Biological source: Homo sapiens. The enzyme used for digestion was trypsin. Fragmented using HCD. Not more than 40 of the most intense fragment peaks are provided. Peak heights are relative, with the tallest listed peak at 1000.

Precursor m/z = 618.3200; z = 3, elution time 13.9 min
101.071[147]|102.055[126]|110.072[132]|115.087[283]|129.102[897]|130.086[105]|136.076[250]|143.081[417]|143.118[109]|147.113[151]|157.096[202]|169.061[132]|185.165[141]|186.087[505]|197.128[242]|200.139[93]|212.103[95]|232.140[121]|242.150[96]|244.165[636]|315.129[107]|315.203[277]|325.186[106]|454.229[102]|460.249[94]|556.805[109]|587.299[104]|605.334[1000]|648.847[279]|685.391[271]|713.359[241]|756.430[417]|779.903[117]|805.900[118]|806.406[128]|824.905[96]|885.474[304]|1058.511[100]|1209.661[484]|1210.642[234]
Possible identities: {"AAVGQ[Deamidated]ESPGGLEAGNAKAPK": "high, 90%", "AAVGQESPGGLEAGNAKAPK isolated at M+1": "very low, 10%"}
Calculated mass: 1851.9327 Da; Intensity explained: 77%; Source protein: Sister chromatid cohesion protein PDS5 homolog A (PDS5A, Q29RF7); Residues: 1299-1318; Observed mass: 1851.938 Da; Stretches of unproven order: G4-Q5, G9-L11, G14-K17
Explained peaks for the leading candidate:
ion	m/z
E immonium	102.055
a2	115.087
y1-H2O	129.102
y1-NH3	130.086
b2	143.081
y1	147.113
int. VG	157.096
int. NA	186.087
int. AK	200.139
int. PGG	212.103
b3	242.150
y2	244.165
y3	315.203
int. PGGL	325.186
int. PGGLE	454.229
y12++	556.805
y13++	605.334
y14++	648.847
y7	685.391
y15++	713.359
y8	756.430
y17++	806.406
y9	885.474
y13	1209.661